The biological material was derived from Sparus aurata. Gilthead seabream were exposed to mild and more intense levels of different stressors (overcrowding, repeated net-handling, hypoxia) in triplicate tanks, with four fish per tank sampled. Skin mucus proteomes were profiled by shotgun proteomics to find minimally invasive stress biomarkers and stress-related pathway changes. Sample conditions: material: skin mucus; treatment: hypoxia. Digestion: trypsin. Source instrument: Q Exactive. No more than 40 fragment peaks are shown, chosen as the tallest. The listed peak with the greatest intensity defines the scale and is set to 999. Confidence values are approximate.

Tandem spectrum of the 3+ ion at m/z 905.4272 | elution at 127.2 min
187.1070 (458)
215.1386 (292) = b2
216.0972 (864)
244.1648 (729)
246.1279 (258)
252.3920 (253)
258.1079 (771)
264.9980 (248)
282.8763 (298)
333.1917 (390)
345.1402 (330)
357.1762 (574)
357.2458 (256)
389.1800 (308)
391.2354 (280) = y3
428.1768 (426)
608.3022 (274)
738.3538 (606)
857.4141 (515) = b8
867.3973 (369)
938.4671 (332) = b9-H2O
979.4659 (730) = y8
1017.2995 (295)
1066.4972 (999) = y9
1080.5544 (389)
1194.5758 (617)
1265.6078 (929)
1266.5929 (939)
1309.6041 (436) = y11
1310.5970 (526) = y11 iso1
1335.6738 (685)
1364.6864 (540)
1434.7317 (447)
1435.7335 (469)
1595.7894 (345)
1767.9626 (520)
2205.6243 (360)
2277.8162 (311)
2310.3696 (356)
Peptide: LTNSPC(+57.02)ALVASQYGWSGN(+0.98)MERIMK - 0.60 or LTNSPC(+57.02)ALVASQYGWSGNMER(+0.98)IMK - 0.10